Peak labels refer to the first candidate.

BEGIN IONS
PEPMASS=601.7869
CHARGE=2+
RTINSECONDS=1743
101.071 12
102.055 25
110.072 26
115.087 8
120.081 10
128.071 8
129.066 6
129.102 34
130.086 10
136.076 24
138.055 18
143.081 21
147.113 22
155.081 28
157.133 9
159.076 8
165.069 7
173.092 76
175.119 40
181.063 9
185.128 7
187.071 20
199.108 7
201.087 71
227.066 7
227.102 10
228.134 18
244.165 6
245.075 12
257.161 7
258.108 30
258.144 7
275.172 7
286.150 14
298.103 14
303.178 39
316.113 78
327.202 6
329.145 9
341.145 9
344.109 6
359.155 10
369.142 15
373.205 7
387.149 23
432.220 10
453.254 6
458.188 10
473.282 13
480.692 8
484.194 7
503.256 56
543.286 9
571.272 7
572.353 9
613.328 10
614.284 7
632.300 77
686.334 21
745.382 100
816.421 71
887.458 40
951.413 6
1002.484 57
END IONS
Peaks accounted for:
- 175.119: y1
- 303.178: y2
- 432.220: y3
- 503.256: y4
- 632.300: y5
- 745.382: y6
- 816.421: y7
- 887.458: y8
- 1002.484: y9
- 201.087: b2
- 316.113: b3
- 387.149: b4
- 458.188: b5
- 571.272: b6
- 286.150: y2-NH3
- 614.284: y5-H2O
- 298.103: b3-H2O
- 369.142: b4-H2O
- 173.092: a2
- 359.155: a4
- 115.087: int. AA-CO
- 143.081: int. AA
- 157.133: int. AL-CO
- 159.076: int. DA-CO
- 185.128: int. AL
- 187.071: int. DA
- 227.066: int. ED-H2O
- 245.075: int. ED
- 258.108: int. EQ
- 329.145: int. AEQ
- 101.071: imm Q
- 102.055: imm E
Possible peptides:
* AEDAALEAEQR (confidence 0.99)
PTMs: none
Molecular formula: C48H79N15O21
Theoretical neutral mass: 1201.5575 Da
Precursor error: +1.5 ppm
Bond coverage: 9 of 10
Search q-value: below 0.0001
Precursor neutral mass: 1201.559 Da

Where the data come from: Taxon: Drosophila melanogaster. Protease: trypsin. Spectra were acquired by HCD fragmentation; the instrument was Q Exactive.